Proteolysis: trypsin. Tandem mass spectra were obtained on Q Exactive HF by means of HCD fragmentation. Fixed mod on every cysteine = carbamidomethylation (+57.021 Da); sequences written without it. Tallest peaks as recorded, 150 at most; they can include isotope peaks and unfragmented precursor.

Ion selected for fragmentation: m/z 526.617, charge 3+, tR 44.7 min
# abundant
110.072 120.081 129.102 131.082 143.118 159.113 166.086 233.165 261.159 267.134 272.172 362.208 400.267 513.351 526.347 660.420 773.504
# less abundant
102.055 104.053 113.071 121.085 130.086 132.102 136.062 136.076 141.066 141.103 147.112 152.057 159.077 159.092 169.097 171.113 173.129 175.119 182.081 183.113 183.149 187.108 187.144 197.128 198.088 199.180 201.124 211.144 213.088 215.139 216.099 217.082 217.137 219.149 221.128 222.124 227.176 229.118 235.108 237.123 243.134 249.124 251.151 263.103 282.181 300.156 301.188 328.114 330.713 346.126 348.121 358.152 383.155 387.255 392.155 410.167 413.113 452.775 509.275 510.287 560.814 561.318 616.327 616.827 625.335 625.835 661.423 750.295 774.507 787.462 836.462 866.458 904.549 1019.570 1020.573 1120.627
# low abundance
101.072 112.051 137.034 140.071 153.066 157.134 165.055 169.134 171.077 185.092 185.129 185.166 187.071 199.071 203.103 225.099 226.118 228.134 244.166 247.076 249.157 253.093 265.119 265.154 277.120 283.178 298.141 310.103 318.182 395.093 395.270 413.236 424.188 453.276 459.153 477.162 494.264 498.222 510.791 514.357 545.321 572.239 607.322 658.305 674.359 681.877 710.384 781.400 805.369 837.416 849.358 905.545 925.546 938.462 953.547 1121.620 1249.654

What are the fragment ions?
y1 +R at 175.119 | y2 +P at 272.172 | y3 +K at 400.267 | y4 +L at 513.351 | y5 +F at 660.420 | y5^2+ at 330.713 | y6 +I at 773.504 | y6^2+ at 387.255 | y7 +M at 904.549 | y7^2+ at 452.775 | y8 +D at 1019.570 | y8^2+ at 510.287 | y9 +T at 1120.627 | y9^2+ at 560.814 | y10 +E at 1249.654 | y10^2+ at 625.335 | y11^2+ +L at 681.877 | y12^2+ +G at 710.384 | b2 +GT at 159.077 | b3 +G at 216.099 | y10-H2O^2+ at 616.327 | b2-H2O at 141.066 | b3-H2O at 198.088 | a2 at 131.082 | internal GLE at 300.156 | internal ETD-H2O at 328.114 | internal ETD at 346.126 | internal TDM at 348.121 | internal ETDM at 477.162 | imm(E) at 102.055 | imm(M) at 104.053 | imm(F) at 120.081 | imm(F) 13C at 121.085 | y7^2+ 13C at 453.276 | y8^2+ 13C at 510.791 | y4 13C at 514.357 | y9^2+ 13C at 561.318 | y10-H2O^2+ 13C at 616.827 | y10^2+ 13C at 625.835 | y5 13C at 661.423 | y6 13C at 774.507 | y7 13C at 905.545 | y8 13C at 1020.573

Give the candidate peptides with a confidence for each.
GTGLETDMIFLKPR, probability 99%